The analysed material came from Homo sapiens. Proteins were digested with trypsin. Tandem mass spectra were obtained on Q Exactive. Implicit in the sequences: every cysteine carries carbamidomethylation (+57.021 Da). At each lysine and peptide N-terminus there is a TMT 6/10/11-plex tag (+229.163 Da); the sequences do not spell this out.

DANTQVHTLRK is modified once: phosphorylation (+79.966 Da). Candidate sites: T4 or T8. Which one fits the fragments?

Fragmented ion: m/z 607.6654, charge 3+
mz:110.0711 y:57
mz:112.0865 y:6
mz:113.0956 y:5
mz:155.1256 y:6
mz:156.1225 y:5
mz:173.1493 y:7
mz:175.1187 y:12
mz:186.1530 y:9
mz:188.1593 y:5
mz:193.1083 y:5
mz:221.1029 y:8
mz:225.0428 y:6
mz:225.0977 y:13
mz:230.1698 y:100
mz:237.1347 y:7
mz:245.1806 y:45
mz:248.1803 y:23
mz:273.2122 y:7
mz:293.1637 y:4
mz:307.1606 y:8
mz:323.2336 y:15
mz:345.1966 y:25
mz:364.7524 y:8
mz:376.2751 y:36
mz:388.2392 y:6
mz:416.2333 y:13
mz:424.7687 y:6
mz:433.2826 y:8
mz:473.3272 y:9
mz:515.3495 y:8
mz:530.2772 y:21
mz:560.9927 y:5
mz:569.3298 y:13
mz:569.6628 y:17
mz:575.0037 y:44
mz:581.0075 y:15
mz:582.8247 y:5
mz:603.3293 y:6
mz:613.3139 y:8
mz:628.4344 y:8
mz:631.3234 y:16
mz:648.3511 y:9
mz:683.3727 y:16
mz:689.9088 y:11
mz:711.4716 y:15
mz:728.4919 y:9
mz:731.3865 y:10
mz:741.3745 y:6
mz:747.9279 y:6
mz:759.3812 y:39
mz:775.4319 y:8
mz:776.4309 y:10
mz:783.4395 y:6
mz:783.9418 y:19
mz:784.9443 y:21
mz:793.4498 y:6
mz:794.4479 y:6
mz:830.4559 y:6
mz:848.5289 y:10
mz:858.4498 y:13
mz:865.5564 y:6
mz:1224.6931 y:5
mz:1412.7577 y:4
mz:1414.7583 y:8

So it is T8: DANTQVHT[+79.9663]LRK. b4 at 631.3234, b5 at 759.3812 and b6 at 858.4498 will fit T8 but will not fit T4.

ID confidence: firm, 99%
What each peak is:
ion	m/z
imm H	110.0711
imm R-NH3	112.0865
tag ion	230.1698
int VH	237.1347
y3^2+	323.2336
b1	345.1966
y4-H3PO4^2+	364.7524
y1	376.2751
a2	388.2392
b2	416.2333
y5-H3PO4^2+	433.2826
y2-NH3	515.3495
b3	530.2772
parent-H3PO4^3+	575.0037
a4	603.3293
b4-H2O	613.3139
y3-NH3	628.4344
b4	631.3234
y10-H3PO4^2+	689.9088
y4-H3PO4	728.4919
a5	731.3865
b5-H2O	741.3745
b5	759.3812
a6	830.4559
b6	858.4498
y5-H3PO4	865.5564